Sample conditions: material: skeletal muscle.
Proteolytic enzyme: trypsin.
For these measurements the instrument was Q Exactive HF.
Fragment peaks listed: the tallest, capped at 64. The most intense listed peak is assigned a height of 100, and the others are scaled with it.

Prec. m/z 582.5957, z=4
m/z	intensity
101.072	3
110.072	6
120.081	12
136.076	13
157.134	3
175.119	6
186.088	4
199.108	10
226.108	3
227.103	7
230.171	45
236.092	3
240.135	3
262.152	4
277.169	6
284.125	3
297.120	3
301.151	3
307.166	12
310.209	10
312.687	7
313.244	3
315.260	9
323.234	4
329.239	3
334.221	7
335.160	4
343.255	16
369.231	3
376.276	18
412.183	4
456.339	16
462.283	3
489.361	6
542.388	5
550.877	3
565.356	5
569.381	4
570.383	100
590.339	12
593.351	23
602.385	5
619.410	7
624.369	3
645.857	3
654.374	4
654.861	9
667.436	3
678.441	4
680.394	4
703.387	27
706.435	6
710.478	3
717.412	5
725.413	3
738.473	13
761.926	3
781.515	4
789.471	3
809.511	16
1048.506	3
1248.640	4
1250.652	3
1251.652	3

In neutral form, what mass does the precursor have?
2326.354 Da, found by subtracting 1.00728 from the m/z and multiplying the difference by 4.

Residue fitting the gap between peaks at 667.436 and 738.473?
That is a gap of 71.037, so it matches alanine (A) (residue mass 71.037).

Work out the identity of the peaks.
376.276	y1+
619.410	y3+
310.209	y3++
590.339	y8++
654.861	y9++
703.387	y10++
343.255	b1+
456.339	b2+
570.383	b3+
667.436	b4+
738.473	b5+
809.511	b6+
602.385	y3-NH3+
717.412	y4-NH3+
645.857	y9-H2O++
315.260	a1+
542.388	a3+
710.478	a5+
781.515	a6+
186.088	internal GQ
199.108	internal PE-CO
227.103	internal PE
240.135	internal PAA
284.125	internal PEG
412.183	internal PEGQ
101.072	imm. Q
120.081	imm. F
230.171	whole tag

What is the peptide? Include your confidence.
- (+229.16)-ILNPAAIPEGQFIDSRK(+229.16)	0.99

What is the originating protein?
Myosin-6 (Myh6, Q02566), residues 726 to 742; the same sequence is also encoded elsewhere (other genes: 1).